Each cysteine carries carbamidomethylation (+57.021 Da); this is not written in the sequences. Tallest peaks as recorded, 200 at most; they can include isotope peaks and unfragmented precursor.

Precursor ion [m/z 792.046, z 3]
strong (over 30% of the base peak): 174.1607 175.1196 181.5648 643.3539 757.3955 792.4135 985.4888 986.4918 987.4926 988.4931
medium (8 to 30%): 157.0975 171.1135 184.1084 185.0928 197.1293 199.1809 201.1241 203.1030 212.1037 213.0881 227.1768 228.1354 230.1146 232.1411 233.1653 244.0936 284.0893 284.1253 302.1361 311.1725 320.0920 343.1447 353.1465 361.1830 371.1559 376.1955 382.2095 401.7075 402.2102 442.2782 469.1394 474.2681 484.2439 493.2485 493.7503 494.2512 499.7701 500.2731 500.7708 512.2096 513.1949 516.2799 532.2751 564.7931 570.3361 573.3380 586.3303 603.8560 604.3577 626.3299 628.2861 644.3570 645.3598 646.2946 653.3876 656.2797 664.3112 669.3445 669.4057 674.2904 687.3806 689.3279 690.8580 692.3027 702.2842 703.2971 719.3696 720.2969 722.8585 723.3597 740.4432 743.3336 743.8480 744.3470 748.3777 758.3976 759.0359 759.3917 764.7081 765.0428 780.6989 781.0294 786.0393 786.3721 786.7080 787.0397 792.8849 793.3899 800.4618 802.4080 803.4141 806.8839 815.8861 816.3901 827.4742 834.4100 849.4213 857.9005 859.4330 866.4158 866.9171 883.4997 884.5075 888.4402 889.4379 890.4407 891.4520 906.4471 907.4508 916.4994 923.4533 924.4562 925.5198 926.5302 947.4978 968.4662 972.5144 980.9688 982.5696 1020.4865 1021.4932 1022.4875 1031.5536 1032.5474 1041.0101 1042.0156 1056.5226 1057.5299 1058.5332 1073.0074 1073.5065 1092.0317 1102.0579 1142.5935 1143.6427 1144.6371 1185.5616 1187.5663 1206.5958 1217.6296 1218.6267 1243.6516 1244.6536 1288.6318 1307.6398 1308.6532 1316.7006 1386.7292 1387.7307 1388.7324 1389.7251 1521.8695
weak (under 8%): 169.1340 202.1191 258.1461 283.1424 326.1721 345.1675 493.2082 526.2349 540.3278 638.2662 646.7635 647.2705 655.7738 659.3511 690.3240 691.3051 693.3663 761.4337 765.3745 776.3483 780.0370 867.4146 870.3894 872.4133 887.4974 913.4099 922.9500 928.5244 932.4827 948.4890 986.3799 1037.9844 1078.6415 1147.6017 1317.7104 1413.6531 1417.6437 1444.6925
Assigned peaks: [(175.1196, "y(1) +R"), (232.1411, "y(2) +G"), (361.1830, "y(3) +E"), (474.2681, "y(4) +L"), (573.3380, "y(5) +V"), (687.3806, "y(6) +N"), (800.4618, "y(7) +L"), (947.4978, "y(8) +M(ox)"), (1206.5958, "y(10) +CV"), (1307.6398, "y(11) +T"), (1444.6925, "y(12) +H"), (722.8585, "y(12)++"), (815.8861, "y(14)++ +GE"), (866.4158, "y(15)++ +T"), (922.9500, "y(16)++ +L"), (1073.0074, "y(19)++ +AND"), (230.1146, "b(2) +QT"), (744.3470, "b(7)"), (883.4997, "y(8)-CH4SO"), (982.5696, "y(9)-CH4SO"), (1142.5935, "y(10)-CH4SO"), (1243.6516, "y(11)-CH4SO"), (690.8580, "y(12)-CH4SO++"), (806.8839, "y(14)-H2O++"), (834.4100, "y(15)-CH4SO++"), (857.9005, "y(15)-NH3++"), (1041.0101, "y(19)-CH4SO++"), (212.1037, "b(2)-H2O"), (213.0881, "b(2)-NH3"), (283.1424, "b(3)-H2O"), (284.1253, "b(3)-NH3"), (512.2096, "b(5)-H2O"), (513.1949, "b(5)-NH3"), (655.7738, "b(12)-H2O++"), (202.1191, "a(2)"), (786.0393, "prec-H2O+++"), (786.3721, "prec-NH3+++"), (1187.5663, "prec++"), (723.3597, "y(12)++ M+1"), (786.7080, "prec-NH3+++ M+1"), (787.0397, "prec-NH3+++ M+2"), (816.3901, "y(14)++ M+1"), (866.9171, "y(15)++ M+1"), (867.4146, "y(15)++ M+2"), (884.5075, "y(8)-CH4SO M+1"), (1073.5065, "y(19)++ M+1"), (1244.6536, "y(11)-CH4SO M+1"), (1308.6532, "y(11) M+1")]
Top candidate: QTANDLTGEHTCVM(ox)LNVLEGR - secure, 99%
Modified residues: oxidation on M14
Elemental formula: C96H160N30O36S2
Monoisotopic mass: 2373.1053 Da
Matched intensity: 23%
Protein: RNA cytidine acetyltransferase (KRE33, P53914)
Species: Saccharomyces cerevisiae
Precursor neutral mass: 2373.116 Da
Order not shown by the fragments: Q1-T2, A3-D5, G8-E9, C12-V13

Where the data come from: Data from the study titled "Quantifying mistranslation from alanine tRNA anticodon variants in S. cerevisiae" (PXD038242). The sample derives from Saccharomyces cerevisiae. Recorded for this sample: material: cells; medium: medium lacking leucine and uracil. Proteolysis: trypsin. Spectra from Orbitrap Eclipse, fragmentation method HCD.